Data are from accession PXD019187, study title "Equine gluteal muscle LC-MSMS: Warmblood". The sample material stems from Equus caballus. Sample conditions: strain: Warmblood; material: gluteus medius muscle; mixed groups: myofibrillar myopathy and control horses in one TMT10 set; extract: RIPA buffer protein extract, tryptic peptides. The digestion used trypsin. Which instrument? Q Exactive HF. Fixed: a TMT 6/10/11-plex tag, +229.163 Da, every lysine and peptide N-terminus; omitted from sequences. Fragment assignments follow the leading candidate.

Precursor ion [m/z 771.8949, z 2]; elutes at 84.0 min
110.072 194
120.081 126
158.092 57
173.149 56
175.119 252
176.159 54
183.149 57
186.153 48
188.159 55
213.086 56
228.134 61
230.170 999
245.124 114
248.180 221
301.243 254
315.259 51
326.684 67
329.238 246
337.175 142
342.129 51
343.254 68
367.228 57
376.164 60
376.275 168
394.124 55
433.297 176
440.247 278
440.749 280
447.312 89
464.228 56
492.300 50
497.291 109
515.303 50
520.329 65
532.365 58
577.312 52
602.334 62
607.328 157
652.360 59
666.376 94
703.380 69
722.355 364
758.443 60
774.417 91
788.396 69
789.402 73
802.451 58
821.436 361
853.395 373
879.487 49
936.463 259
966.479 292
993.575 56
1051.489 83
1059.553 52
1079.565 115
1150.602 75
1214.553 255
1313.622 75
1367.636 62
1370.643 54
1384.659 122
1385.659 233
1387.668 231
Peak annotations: 175.12 y1 +R | 464.23 y4 +AMS | 577.31 y5 +L | 821.44 y7 +MI | 936.46 y8 +D | 1051.49 y9 +D | 1214.55 y10 +Y | 329.24 b1 +V | 492.30 b2 +Y | 607.33 b3 +D | 722.36 b4 +D | 853.40 b5 +M | 966.48 b6 +I | 1079.57 b7 +L | 1150.60 b8 +A | 158.09 y1-NH3 | 245.12 y2-NH3 | 376.16 y3-NH3 | 301.24 a1 | 394.12 internal YDD | 230.17 tag ion
Sequences that fit:
1. VYDDMILAMSR	99%
Calculated mass: 1541.7785 Da
Precursor error: -2.1 ppm
Intensity explained: 52%
Protein: Myomesin 2 (MYOM2, F7AS17)
Precursor neutral mass: 1541.775 Da
Stretches of unproven order: M9-S10